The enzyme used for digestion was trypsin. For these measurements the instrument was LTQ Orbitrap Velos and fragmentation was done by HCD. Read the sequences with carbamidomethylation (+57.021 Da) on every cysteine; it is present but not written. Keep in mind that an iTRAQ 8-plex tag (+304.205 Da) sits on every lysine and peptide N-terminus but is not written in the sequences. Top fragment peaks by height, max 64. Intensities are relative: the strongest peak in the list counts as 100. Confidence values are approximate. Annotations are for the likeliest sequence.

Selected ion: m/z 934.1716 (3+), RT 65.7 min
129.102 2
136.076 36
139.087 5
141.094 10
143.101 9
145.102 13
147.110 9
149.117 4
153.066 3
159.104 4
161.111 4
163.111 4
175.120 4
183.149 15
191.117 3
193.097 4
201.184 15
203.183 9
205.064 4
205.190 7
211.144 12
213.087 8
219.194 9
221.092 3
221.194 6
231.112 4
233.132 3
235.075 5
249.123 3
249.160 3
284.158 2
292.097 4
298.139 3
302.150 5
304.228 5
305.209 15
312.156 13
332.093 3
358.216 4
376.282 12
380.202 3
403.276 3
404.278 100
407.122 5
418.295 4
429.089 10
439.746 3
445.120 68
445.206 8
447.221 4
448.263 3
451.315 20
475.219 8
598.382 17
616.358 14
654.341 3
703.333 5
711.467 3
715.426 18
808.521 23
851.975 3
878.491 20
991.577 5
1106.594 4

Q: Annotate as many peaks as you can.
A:
  451.315 y1
  598.382 y2
  711.467 y3
  808.521 y4
  404.278 b1
  616.358 b3
  715.426 b4
  878.491 b5
  991.577 b6
  1106.594 b7
  376.282 a1
  183.149 internal-LP-CO
  193.097 internal-GY-CO
  205.064 internal-M[+15.9949]G
  211.144 internal-LP
  213.087 internal-PD
  221.092 internal-GY
  231.112 internal-FT-H2O
  235.075 internal-SM[+15.9949]
  249.123 internal-FT
  292.097 internal-SM[+15.9949]G
  312.156 internal-PDV
  358.216 internal-PLF
  407.122 internal-DSM[+15.9949]G
  475.219 internal-PDVY
  703.333 internal-PDVYID
  136.076 immonium Y
  305.209 intact tag

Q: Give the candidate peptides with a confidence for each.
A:
* VPDVYIDSM[+15.9949]GYAFTLPLFK (confident, 99%)

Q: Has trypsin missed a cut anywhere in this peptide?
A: None were missed.

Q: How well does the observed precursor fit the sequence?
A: Theoretical m/z 934.1746; mass error -3.2 ppm.

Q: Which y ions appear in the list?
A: y1, y2, y3 and y4.